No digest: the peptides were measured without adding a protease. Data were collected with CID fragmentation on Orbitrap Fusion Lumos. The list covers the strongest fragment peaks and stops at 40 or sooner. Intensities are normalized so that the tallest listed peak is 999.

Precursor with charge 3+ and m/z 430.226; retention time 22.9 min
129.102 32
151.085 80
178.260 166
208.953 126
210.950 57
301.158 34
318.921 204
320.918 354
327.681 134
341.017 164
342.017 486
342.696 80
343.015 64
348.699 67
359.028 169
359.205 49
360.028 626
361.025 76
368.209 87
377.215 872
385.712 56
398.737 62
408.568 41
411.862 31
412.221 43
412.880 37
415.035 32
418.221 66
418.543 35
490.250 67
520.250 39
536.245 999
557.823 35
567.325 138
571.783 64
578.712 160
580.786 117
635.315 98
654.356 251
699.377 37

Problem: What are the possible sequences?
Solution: RYTDVSTRYK (confident)

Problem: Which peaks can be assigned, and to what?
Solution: 129.102: y1-H2O+, 327.681: y5++, 368.209: y6-H2O++, 377.215: y6++, 490.250: b8++, 536.245: b4+, 567.325: y4+, 571.783: b9++, 635.315: b5+, 654.356: y5+

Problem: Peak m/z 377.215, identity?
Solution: The annotation at m/z 377.215 is y6++, which stands for the last 6 residues (VSTRYK), charge 2+.

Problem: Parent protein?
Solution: Thioredoxin-related transmembrane protein 2 (TMX2, Q9Y320), residues 198 to 207.